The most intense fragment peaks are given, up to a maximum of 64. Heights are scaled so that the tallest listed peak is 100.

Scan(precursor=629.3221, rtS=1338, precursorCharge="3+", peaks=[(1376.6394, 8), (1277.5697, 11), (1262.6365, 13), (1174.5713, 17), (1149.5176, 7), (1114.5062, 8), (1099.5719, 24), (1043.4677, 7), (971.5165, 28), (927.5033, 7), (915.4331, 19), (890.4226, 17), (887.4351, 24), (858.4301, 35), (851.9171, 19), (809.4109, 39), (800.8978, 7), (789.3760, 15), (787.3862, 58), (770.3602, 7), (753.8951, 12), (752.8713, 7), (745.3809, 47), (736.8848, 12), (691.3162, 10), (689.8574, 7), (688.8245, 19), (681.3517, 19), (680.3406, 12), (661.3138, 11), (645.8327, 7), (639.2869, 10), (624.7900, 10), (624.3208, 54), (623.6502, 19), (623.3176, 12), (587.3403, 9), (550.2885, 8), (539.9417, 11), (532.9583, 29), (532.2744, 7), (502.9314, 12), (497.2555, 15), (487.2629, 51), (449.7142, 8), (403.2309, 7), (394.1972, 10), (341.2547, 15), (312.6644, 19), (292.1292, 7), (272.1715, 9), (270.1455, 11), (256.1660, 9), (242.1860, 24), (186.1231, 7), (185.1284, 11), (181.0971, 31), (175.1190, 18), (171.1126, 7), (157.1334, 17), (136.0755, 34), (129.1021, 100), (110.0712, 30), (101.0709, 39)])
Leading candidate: SSDIRLDALQYHSQPR
Assignment confidence: confident, 99%
Also possible: nothing close
PTMs: none; Formula: C80H128N26O27; Monoisotopic mass: 1884.9442 Da; Explained intensity: 42%; Bonds covered: 9 of 15; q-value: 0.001; Source protein: Malate dehydrogenase (Oxaloacetate-decarboxylating) (NADP(+)) (Amuc_2106, B2UPN7); Protein positions: 2-17; Organism: Akkermansia muciniphila; Stretches of unproven order: S1-D3, I4-D7, S13-Q14
Peak assignments:
Q immonium 101.0709
H immonium 110.0712
Y immonium 136.0755
y1 175.1190
y2 272.1715
y5(2+) 312.6644
b7(2+) 394.1972
y7-NH3(2+) 449.7142
y4 487.2629
y13(3+) 532.9583
b10(2+) 550.2885
parent-H2O(3+) 623.3176
parent-NH3(3+) 623.6502
y5 624.3208
b7-NH3 770.3602
b7 787.3862
b8 858.4301
b9 971.5165
b10 1099.5719
b11 1262.6365

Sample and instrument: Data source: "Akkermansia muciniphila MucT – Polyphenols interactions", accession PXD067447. The sample was taken from Akkermansia muciniphila ATCC BAA-835. Sample details: strain: MucT (ATCC BAA-835); material: cells; medium: basal medium; treatment: vehicle control; time: 21 h. Enzymatic digestion was performed using trypsin. MS/MS on Orbitrap Exploris 480, fragmentation by HCD.